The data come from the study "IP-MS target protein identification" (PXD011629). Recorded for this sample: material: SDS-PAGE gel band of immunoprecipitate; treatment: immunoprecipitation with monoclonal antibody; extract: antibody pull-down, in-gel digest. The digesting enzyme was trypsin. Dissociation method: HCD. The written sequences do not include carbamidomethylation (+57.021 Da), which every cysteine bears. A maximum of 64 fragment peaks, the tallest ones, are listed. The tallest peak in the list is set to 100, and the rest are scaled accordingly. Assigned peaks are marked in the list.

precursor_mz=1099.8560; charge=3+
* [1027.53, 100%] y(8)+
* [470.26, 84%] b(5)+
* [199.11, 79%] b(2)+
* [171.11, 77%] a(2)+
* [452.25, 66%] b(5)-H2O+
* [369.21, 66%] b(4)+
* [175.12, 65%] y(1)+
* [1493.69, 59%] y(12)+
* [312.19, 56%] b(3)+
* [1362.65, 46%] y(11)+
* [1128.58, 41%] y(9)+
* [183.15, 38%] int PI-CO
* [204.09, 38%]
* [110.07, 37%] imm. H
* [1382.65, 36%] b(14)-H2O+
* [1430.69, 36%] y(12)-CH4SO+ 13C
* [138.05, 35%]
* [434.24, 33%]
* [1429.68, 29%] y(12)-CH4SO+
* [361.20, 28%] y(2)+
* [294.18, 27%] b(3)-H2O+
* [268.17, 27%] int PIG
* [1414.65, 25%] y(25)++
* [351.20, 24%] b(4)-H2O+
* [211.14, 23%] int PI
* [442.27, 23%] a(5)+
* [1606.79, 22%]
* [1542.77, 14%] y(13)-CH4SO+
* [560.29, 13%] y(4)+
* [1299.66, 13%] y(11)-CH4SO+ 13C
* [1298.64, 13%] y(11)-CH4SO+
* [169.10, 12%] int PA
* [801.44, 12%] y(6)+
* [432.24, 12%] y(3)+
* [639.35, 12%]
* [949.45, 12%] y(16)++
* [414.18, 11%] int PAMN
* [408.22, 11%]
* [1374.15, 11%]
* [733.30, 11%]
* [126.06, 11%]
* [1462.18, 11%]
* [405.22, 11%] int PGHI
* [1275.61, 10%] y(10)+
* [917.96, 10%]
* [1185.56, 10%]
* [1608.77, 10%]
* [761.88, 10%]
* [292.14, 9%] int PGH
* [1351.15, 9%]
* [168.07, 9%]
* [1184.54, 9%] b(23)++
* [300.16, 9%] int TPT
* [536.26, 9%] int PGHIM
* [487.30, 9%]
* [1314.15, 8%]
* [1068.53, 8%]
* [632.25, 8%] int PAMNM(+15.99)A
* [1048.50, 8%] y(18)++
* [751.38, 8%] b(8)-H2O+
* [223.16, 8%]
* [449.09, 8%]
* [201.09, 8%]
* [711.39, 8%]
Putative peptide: TPIGTPAMNM(+15.99)ATPTPGHIMSM(+15.99)TPEQLQAWR
Probability: 40%
Also possible: TPIGTPAM(+15.99)NMATPTPGHIMSM(+15.99)TPEQLQAWR (30%); TPLGTPAM(+15.99)NMATPTPGHLMSM(+15.99)TPEQLQAWR (30%)